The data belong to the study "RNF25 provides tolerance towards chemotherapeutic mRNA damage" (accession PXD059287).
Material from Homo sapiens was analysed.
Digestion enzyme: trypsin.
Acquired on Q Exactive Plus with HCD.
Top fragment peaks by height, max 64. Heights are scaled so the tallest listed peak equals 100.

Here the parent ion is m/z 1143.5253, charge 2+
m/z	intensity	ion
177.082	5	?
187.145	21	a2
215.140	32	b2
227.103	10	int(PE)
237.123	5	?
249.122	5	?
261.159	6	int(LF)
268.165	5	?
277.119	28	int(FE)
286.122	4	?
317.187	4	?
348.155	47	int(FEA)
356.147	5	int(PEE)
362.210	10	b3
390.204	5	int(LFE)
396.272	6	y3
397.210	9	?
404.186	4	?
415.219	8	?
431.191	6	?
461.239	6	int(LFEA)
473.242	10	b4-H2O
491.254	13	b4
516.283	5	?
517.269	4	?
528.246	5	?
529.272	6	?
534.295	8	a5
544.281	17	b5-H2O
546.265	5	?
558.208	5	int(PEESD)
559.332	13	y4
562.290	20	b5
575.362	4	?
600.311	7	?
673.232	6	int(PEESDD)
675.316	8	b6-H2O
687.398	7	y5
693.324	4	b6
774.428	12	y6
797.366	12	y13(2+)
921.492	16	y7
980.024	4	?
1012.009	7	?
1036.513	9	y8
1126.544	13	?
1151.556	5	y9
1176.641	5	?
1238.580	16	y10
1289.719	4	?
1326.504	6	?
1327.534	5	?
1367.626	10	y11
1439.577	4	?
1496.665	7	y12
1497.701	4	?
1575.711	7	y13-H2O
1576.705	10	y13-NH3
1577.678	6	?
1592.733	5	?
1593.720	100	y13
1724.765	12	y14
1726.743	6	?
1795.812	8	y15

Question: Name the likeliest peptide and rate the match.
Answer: TLFEAMPEESDDFSQYQLK[Label:13C(6)15N(2)]
Match confidence: secure

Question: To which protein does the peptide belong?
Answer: DNA excision repair protein ERCC-5 (ERCC5, P28715), residues 217 to 235.

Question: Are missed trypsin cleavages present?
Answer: No site was missed.

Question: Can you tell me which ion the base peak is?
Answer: The peak at m/z 1593.720 is the ion y13, which here means the last 13 residues (PEESDDFSQYQLK), charge 1+.